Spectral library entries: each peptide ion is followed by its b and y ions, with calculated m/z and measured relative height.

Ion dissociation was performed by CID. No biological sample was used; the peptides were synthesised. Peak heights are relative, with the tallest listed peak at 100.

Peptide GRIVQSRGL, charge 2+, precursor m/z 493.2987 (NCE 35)
189.123 = 9 "y2"
214.130 = 22 "b2"
327.214 = 9 "b3"
345.224 = 4 "y3"
399.241 = 100 "b7^2+"
426.282 = 26 "b4"
427.751 = 22 "b8^2+"
432.257 = 26 "y4"
464.788 = 9 "y8^2+"
554.341 = 39 "b5"
560.315 = 52 "y5"
641.373 = 17 "b6"
659.383 = 74 "y6"
772.468 = 70 "y7"

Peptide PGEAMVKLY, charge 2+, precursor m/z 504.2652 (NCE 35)
155.081 = 10 "b2"
182.081 = 39 "y1"
261.668 = 1 "y4^2+"
284.124 = 31 "b3"
295.165 = 31 "y2"
327.188 = 3 "y5^2+"
355.161 = 29 "b4"
357.186 = 4 "b7^2+"
413.728 = 100 "b8^2+"
423.260 = 49 "y3"
455.739 = 1 "y8^2+"
486.202 = 41 "b5"
522.329 = 26 "y4"
585.270 = 51 "b6"
653.369 = 29 "y5"
713.365 = 61 "b7"
724.406 = 28 "y6"
826.449 = 46 "b8"
853.449 = 16 "y7"
910.470 = 22 "y8"

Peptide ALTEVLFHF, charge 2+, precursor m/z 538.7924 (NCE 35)
166.086 = 18 "y1"
185.128 = 18 "b2"
286.176 = 10 "b3"
303.145 = 24 "y2"
415.219 = 10 "b4"
446.732 = 100 "y7^2+"
450.214 = 68 "y3"
456.253 = 70 "b8^2+"
503.274 = 4 "y8^2+"
514.287 = 39 "b5"
563.298 = 70 "y4"
627.371 = 44 "b6"
662.366 = 31 "y5"
774.440 = 16 "b7"
791.409 = 22 "y6"
892.456 = 88 "y7"
911.499 = 78 "b8"